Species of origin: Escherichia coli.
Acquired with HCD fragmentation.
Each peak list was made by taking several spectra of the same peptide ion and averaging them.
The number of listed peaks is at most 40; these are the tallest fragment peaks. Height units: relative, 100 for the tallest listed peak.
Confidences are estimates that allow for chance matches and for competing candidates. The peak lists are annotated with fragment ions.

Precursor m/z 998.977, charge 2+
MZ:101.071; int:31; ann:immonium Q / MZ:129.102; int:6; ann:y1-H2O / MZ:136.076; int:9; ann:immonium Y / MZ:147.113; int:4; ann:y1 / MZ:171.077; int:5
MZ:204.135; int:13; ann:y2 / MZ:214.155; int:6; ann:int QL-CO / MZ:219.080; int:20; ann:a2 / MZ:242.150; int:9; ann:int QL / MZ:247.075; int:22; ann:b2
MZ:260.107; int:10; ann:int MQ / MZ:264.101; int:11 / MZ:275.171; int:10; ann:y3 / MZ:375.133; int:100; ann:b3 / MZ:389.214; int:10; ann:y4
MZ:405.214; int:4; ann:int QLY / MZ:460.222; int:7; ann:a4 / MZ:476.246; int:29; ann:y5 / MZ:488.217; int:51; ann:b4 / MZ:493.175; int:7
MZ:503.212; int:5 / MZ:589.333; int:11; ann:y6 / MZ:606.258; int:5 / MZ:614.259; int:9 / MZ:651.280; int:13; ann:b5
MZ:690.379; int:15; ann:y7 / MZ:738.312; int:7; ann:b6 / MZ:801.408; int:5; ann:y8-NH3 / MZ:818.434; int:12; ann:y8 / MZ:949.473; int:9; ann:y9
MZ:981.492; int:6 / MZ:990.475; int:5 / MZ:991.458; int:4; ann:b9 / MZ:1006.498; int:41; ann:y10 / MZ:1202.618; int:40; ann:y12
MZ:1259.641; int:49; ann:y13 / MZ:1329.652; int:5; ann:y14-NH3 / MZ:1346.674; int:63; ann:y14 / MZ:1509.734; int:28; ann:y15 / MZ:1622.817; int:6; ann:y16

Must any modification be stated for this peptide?
Nope.

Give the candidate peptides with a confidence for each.
1. DMQLYSGPVGMQTLSNAGK, 99%

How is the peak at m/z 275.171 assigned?
At m/z 275.171 the ion is y3, which denotes the last 3 residues (AGK), charge 1+.